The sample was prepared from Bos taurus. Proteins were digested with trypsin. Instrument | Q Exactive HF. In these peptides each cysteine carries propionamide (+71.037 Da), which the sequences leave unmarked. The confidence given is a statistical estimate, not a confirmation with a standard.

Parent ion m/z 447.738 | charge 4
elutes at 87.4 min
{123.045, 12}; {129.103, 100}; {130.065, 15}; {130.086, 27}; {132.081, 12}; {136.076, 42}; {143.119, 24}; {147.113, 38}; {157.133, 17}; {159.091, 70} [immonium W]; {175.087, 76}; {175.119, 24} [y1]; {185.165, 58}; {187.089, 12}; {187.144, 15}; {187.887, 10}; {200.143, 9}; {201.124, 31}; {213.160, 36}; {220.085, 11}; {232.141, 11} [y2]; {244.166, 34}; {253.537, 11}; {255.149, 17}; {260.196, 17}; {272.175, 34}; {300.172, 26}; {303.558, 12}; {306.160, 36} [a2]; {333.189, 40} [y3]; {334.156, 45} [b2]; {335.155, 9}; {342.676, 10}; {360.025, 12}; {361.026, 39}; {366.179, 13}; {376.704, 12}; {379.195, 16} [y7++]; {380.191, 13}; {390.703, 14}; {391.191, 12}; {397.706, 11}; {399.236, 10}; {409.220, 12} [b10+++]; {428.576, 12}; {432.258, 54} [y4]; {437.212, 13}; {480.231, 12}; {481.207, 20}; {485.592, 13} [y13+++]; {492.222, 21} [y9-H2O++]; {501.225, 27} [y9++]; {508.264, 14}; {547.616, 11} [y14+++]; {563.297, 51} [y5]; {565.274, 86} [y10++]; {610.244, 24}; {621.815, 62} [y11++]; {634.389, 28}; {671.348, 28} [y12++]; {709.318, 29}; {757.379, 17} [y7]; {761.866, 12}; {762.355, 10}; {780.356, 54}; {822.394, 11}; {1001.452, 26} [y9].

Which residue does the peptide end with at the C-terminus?
Arginine, R.

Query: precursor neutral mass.
1786.923 Da. Working: subtract the proton mass 1.00728 from the m/z, then multiply by 4.

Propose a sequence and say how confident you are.
1) FWLVIKEDGHMVTGR (99%)

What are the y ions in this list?
y1, y2, y3, y4, y5, y7, y9, y10, y11, y12, y13 and y14.

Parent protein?
Mitochondrial amidoxime reducing component 2 (MTARC2, Q1LZH1), residues 92 to 106.